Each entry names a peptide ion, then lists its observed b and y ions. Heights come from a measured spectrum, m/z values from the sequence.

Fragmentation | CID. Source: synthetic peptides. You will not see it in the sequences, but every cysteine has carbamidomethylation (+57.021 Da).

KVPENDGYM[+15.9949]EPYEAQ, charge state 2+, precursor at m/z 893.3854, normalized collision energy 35
-----
347.1561: 3 y3
454.2660: 4 b4
510.2195: 2 y4
568.3090: 2 b5
590.2530: 5 b10^2+
607.2722: 59 y5
683.3359: 21 b6
720.3110: 5 b12^2+
736.3148: 12 y6
740.3574: 4 b7
784.8323: 53 b13^2+
820.3509: 100 b14^2+
883.3502: 8 y7
903.4207: 7 b8
1046.4136: 3 y8
1050.4561: 26 b9
1103.4351: 18 y9
1179.4987: 89 b10
1218.4619: 5 y10
1276.5514: 3 b11
1332.5049: 7 y11
1439.6147: 21 b12
1461.5475: 1 y12
1558.6002: 62 y13
1568.6573: 35 b13
1639.6945: 18 b14
-----

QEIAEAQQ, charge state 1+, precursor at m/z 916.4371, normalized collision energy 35
-----
258.1085: 3 b2
275.1350: 10 y2
346.1721: 14 y3
371.1925: 8 b3
442.2296: 8 b4
475.2147: 19 y4
546.2518: 35 y5
571.2722: 32 b5
642.3093: 62 b6
659.3359: 32 y6
770.3679: 100 b7
788.3785: 4 y7
-----

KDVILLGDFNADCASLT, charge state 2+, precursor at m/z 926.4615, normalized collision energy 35
-----
320.1816: 2 y3
343.1976: 4 b3
391.2187: 1 y4
427.7527: 2 b8^2+
456.2816: 28 b4
551.2494: 8 y5
558.3084: 1 b10^2+
569.3657: 47 b5
593.8270: 1 b11^2+
651.3405: 3 b12^2+
666.2763: 9 y6
682.4498: 100 b6
731.3558: 12 b13^2+
737.3134: 9 y7
739.4713: 19 b7
766.8743: 12 b14^2+
810.3903: 79 b15^2+
851.3564: 22 y8
854.4982: 33 b8
866.9324: 85 b16^2+
998.4247: 15 y9
1001.5666: 27 b9
1113.4517: 8 y10
1115.6095: 21 b10
1170.4731: 75 y11
1186.6466: 31 b11
1283.5573: 49 y12
1301.6736: 20 b12
1396.6414: 35 y13
1461.7042: 9 b13
1509.7253: 6 y14
1532.7413: 20 b14
1608.7938: 2 y15
1619.7734: 9 b15
-----

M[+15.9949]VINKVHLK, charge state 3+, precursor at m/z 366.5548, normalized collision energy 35
-----
247.1111: 12 b2
248.6657: 12 y4^2+
397.2558: 12 y3
419.7338: 6 b7^2+
426.2767: 100 y7^2+
475.8109: 38 y8^2+
496.3242: 6 y4
-----

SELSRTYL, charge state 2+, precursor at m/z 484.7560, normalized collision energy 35
-----
217.0819: 54 b2
295.1652: 13 y2
330.1660: 17 b3
337.6770: 3 b6^2+
376.7187: 16 y6^2+
396.2129: 9 y3
417.1980: 6 b4
419.2087: 63 b7^2+
441.2400: 6 y7^2+
552.3140: 8 y4
573.2991: 10 b5
639.3461: 46 y5
674.3468: 16 b6
752.4301: 100 y6
837.4101: 52 b7
-----

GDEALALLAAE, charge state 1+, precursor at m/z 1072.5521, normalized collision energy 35
-----
516.3028: 1 y5
557.2566: 2 b6
670.3406: 10 b7
783.4247: 26 b8
854.4618: 59 b9
925.4989: 100 b10
-----

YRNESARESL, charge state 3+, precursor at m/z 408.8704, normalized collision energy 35
-----
132.1019: 4 y1
219.1339: 3 y2
282.1323: 16 b4^2+
288.1610: 1 y5^2+
320.1717: 3 b2
325.6483: 28 b5^2+
331.6770: 7 y6^2+
348.1765: 1 y3
361.1668: 3 b6^2+
434.2146: 4 b3
439.2174: 6 b7^2+
453.2198: 1 y8^2+
504.2776: 23 y4
531.2703: 3 y9^2+
547.2547: 100 b9^2+
563.2573: 6 b4
575.3148: 25 y5
650.2892: 2 b5
662.3468: 11 y6
-----